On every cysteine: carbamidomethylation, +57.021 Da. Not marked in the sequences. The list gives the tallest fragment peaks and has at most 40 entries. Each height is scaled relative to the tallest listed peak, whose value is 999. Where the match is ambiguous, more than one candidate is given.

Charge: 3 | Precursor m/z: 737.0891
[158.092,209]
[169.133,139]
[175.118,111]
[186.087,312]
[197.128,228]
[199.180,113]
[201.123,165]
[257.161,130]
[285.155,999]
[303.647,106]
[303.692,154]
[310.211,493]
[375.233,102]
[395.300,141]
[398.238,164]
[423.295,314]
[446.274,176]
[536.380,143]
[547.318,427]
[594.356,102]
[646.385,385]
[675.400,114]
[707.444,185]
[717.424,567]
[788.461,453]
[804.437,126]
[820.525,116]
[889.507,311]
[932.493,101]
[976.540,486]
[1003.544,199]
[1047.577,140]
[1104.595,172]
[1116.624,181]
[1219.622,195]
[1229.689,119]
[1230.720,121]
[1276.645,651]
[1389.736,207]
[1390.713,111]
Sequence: NAVLPVLLLGN[Deamidated]GASTAAVTASIR (very high, 98%)
Modifications: deamidation on N11; Formula: C97H169N27O31; Theoretical neutral mass: 2208.2478 Da; Precursor mass error: -1.0 ppm; Matched intensity: 84%; Cleavages seen: 19 of 22; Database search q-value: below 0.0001; Source protein: Acetolactate synthase AlsS (alsS, A0AAX1K318); Residues: 203-225; Taxon: Streptococcus mutans; Precursor neutral mass: 2208.245 Da; Stretches of unproven order: N1-A2, P5-V6, S21-I22
Identified fragments: a2 (158.09); PV-CO internal (169.13); y1 (175.12); b2 (186.09); PV internal (197.13); VT internal (201.12); a3 (257.16); b3 (285.16); VLP internal (310.21); y3 (375.23); b4 (398.24); LPVL internal (423.30); y4 (446.27); PVLLL internal (536.38); y5 (547.32); b6 (594.36); y6 (646.39); b7 (707.44); y7 (717.42); y8 (788.46); b8 (820.53); y9 (889.51); y10 (976.54); y11 (1047.58); y12 (1104.60); y13 (1219.62); y14 (1276.65); y15 (1389.74)

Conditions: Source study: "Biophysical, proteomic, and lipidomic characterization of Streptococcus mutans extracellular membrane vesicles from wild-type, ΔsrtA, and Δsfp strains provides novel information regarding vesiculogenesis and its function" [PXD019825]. Sampled organism(s): Streptococcus mutans serotype C. Sample details: material: cytoplasmic membrane; medium: Terleckyj defined medium; genotype: wild type. The protease here was trypsin. Mass spectrometer: Q Exactive HF.